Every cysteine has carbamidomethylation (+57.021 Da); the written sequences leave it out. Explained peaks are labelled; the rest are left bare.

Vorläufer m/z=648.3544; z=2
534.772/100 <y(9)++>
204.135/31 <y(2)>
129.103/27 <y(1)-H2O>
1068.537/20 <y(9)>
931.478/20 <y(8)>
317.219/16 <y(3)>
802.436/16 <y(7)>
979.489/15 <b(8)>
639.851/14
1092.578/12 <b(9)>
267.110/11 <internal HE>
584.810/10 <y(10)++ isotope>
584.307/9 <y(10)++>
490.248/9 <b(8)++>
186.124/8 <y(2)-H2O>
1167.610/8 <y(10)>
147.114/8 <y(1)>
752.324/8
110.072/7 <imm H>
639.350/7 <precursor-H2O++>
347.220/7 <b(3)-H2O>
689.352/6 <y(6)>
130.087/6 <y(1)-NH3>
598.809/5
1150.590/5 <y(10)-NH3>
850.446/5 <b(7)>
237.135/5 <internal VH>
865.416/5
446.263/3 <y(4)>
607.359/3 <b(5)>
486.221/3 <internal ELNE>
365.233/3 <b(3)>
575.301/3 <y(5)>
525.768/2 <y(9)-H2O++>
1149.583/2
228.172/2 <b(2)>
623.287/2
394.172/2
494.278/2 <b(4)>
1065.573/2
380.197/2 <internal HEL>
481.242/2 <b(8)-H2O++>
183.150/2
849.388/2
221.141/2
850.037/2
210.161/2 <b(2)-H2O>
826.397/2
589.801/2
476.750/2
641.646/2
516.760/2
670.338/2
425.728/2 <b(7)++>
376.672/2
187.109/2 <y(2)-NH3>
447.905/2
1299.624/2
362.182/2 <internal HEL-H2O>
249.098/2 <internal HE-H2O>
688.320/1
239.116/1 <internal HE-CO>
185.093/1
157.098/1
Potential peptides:
- KVHELNEEIGK | 99%
PTMs: none | Elemental formula: C56H94N16O19 | Mass error: +4.7 ppm | Matched intensity: 86% | Bond coverage: 10 of 10 | From protein: Putative RNA-binding protein Luc7-like 1 (LUC7L, Q9NQ29) | Location: 125-135 | Species: Homo sapiens | Residues the ladder does not order: none

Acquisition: The sample was taken from Homo sapiens. Fragmentation was done with HCD.